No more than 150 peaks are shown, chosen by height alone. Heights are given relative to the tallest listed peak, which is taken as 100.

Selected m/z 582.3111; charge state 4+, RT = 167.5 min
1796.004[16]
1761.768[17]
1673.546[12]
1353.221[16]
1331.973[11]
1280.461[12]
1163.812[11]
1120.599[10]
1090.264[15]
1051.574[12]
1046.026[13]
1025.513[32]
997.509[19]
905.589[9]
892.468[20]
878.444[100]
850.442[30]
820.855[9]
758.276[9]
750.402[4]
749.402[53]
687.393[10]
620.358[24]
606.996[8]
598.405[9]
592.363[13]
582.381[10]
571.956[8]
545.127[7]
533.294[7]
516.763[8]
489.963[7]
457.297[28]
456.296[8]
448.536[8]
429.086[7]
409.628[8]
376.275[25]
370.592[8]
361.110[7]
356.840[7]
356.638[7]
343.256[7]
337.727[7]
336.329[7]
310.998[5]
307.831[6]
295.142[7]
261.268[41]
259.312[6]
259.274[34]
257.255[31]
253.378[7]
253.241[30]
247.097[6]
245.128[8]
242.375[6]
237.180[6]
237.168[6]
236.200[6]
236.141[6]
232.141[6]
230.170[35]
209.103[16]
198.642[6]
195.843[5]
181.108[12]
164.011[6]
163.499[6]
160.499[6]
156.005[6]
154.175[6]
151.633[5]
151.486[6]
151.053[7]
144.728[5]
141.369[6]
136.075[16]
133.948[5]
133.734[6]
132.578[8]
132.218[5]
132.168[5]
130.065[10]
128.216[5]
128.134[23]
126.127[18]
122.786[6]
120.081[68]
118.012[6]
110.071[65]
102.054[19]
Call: [TMT6plex]-LNYEEFLHAFEDGRK[TMT6plex] (very high)
Modifications: a TMT 6/10/11-plex tag on the N-terminus and a TMT 6/10/11-plex tag on K15; Chemical formula: C101[13C]8H162N24[15N]2O30; Calculated monoisotopic mass: 2325.2159 Da; Precursor error: -0.3 ppm; Intensity explained: 43%; Backbone bonds with an ion: 8 of 14; Protein's organism: Mytilus galloprovincialis; Measured neutral mass: 2325.215 Da
Ion assignments:
m/z 878.444: b5+
m/z 120.081: imm(F)
m/z 110.071: imm(H)
m/z 749.402: b4+
m/z 230.170: intact tag
m/z 1025.513: b6+
m/z 457.297: b2+
m/z 376.275: y1+
m/z 620.358: b3+
m/z 128.134: tag reporter
m/z 102.054: imm(E)
m/z 126.127: tag reporter
m/z 136.075: imm(Y)
m/z 592.363: a3+
m/z 1051.574: y7+
m/z 687.393: y4-NH3+
m/z 343.256: b1+
m/z 750.402: b4+ iso1

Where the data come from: Organism: Mytilus galloprovincialis. The sample: run type: fraction series; material: gills; mixed conditions: control, solvent control (acetone) and TDCPP 10 µg/L at 7 and 28 days; extract: high pH reversed-phase peptide fraction; fraction: fraction 5. The proteins underwent trypsin digestion. The mass spectrometer was LTQ Orbitrap Elite.